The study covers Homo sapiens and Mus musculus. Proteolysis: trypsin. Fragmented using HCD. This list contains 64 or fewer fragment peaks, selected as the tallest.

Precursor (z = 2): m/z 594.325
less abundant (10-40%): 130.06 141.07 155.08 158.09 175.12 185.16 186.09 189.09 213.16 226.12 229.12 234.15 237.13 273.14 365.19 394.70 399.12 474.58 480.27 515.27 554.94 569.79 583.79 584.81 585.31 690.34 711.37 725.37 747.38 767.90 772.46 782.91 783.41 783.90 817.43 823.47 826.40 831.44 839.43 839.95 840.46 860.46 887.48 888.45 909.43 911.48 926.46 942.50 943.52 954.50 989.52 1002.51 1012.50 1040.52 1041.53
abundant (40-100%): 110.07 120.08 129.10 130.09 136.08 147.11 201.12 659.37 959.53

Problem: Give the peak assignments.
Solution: y1 +K 147.11; y2 +S 234.15; y3 +M 365.19; y6 +RPE 747.38; y7 +L 860.46; y8 +V 959.53; y8^2+ 480.27; b2 +DI 229.12; b7 823.47; b8 +M 954.50; b9 +S 1041.53; y1-H2O 129.10; y1-NH3 130.09; y8-NH3 942.50; a2 201.12

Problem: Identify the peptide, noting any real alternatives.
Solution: DIVLRPEMSK (very high, 99%)

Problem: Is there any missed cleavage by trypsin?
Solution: Missed cleavages: none.

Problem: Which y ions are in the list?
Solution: y1, y2, y3, y6, y7 and y8.